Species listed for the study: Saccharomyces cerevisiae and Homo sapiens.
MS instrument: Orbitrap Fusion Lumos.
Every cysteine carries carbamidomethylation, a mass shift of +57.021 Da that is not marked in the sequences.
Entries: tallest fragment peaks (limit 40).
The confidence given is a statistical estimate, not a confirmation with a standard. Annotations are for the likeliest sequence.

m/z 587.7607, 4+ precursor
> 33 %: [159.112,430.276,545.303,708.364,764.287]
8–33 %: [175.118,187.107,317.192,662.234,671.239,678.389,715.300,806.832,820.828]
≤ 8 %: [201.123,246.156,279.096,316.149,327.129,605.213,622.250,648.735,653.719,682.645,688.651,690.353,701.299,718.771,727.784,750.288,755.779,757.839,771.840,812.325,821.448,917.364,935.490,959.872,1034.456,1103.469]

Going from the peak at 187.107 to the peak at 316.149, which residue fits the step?
The gap amounts to 129.042; the matching residue is glutamate (E) at residue mass 129.043.

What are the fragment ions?
175.118 -> y1+, 246.156 -> y2+, 317.192 -> y3+, 430.276 -> y4+, 545.303 -> y5+, 708.364 -> y6+, 821.448 -> y7+, 935.490 -> y8+, 187.107 -> b2+, 316.149 -> b3+, 1034.456 -> b9+, 764.287 -> b13++, 820.828 -> b14++, 959.872 -> b16++, 690.353 -> y6-H2O+, 1103.469 -> b10-H3PO4+, 715.300 -> b13-H3PO4++, 755.779 -> b13-NH3++, 771.840 -> b14-H3PO4++, 159.112 -> a2+, 279.096 -> internal-YD, 327.129 -> internal-PDN

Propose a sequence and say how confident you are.
SVESDLHEHS[+79.9663]PDNLYDLAAR [strong]; alternatively SVES[+79.9663]DLHEHSPDNLYDLAAR [very weak]
The doubt is over which residue is modified.

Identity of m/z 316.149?
The annotation at m/z 316.149 is b3+, which stands for the first 3 residues (SVE), charge 1+.

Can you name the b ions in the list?
b2, b3, b9, b13, b14 and b16.

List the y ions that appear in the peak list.
y1, y2, y3, y4, y5, y6, y7 and y8.